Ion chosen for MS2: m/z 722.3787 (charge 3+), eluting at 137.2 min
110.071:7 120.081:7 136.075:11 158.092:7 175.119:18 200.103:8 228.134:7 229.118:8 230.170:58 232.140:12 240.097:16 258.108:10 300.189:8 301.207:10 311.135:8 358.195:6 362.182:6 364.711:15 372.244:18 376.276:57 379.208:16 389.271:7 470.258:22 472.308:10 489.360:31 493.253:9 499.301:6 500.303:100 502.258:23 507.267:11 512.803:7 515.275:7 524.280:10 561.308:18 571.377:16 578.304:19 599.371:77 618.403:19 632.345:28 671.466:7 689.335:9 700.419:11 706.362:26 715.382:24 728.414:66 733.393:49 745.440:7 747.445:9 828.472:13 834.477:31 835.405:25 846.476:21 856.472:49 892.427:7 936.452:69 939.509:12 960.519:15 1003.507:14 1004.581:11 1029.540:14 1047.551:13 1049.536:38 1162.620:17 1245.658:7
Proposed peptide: [+229.1629]-AAQVEQM[+15.9949]LLTEQAQFGR
Est. probability: 99%
Other candidates: none
Elemental formula: C90[13C]4H154N25[15N]O30S
Precursor mass error: -0.3 ppm
Matched intensity: 61%
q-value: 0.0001
Precursor neutral mass: 2164.114 Da
Residues whose order the peaks leave open: none
Interpreted peaks: 500.303 b3, 599.371 b4, 936.452 y8, 728.414 b5, 230.170 cleaved tag, 856.472 b6, 1049.536 y9, 706.362 y6, 835.405 y7, 578.304 y5, 175.119 y1, 372.244 b2, 1162.620 y10, 240.097 int(EQ-H2O), 571.377 a4, 379.208 y3, 1003.507 b7, 828.472 a6, 939.509 b7-CH4SO, 232.140 y2, 507.267 y4, 700.419 a5, 472.308 a3, 258.108 int(EQ), 301.207 b1, 689.335 y6-NH3, 200.103 int(AQ), 229.118 int(VE), 120.081 imm. F, 1245.658 y11-CH4SO, 158.092 y1-NH3, 228.134 int(QV), 362.182 y3-NH3
Likely interfering peptide: [+229.1629]-TTEATLNSLGISEELK[+229.1629] [z=3] - 376.276 y1, 489.360 y2, 561.308 b3, 618.403 y3, 632.345 b4, 733.393 b5, 747.445 y4, 834.477 y5, 846.476 b6, 960.519 b7, 1004.581 y7, 1047.551 b8

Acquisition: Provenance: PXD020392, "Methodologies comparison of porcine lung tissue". Sampled organism(s): Sus scrofa domesticus. Recorded for this sample: material: lung tissue; tmt mix: control and hydrogen sulfide inhalation lung samples; fraction: fraction 4. Enzyme used for proteolysis: trypsin. The fragmentation method was HCD, and the measurements were made on Orbitrap Fusion Lumos.